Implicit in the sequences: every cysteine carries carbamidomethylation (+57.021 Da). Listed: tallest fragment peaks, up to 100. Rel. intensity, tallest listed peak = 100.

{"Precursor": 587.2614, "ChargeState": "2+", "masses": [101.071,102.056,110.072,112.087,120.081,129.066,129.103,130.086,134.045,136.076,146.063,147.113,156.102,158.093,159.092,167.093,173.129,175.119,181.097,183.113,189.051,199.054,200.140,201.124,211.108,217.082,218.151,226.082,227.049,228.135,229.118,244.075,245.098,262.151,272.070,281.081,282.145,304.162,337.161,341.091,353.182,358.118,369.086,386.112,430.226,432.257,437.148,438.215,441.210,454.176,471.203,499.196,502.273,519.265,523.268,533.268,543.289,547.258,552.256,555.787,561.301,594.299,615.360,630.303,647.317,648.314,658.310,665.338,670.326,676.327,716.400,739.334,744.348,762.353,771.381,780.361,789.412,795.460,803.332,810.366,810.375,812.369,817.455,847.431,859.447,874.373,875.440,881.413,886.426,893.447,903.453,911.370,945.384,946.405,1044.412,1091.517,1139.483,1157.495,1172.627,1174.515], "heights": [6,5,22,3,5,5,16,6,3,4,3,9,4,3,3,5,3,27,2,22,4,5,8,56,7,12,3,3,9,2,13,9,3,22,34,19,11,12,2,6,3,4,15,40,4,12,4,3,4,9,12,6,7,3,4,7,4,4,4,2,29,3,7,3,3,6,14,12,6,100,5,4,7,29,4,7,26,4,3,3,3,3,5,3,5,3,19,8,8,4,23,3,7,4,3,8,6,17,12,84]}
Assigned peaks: y1+ +D (134.05); y2+ +M[Oxidation] (281.08); y7+ (803.33); y8+ +A (874.37); b2+ +EV (229.12); b8+ (780.36); b9+ +I (893.45); y2-CH4SO+ (217.08); y7-CH4SO+ (739.33); y8-CH4SO+ (810.38); y9-CH4SO+ (881.41); b2-H2O+ (211.11); b3-H2O+ (282.15); b4-H2O+ (353.18); b6-H2O+ (547.26); b7-H2O+ (648.31); b8-H2O+ (762.35); b9-H2O+ (875.44); b9-H2O++ (438.22); a1+ (102.06); a2+ (201.12); AAGH internal (337.16); imm(H) (110.07)
Best hit: EVAAGHTNIM[Oxidation]D, very high, 99%
Chemical formula: C47H76N14O19S | Monoisotopic mass: 1172.5132 Da | Mass error: -4.2 ppm | Species: Trypanosoma brucei | Neutral mass: 1172.508 Da | Cleavage: one end was not made by the enzyme | Order taken from the database: E1-V2, G5-N8

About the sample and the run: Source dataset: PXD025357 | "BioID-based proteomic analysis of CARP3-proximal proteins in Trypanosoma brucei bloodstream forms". Sampled organism(s): Trypanosoma brucei. Sample details: material: cells; time: bloodstream form. Protease for the digest: trypsin. MS/MS acquired on Q Exactive. Fragment m/z values are singly charged equivalents where a charge could be assigned, and as recorded otherwise.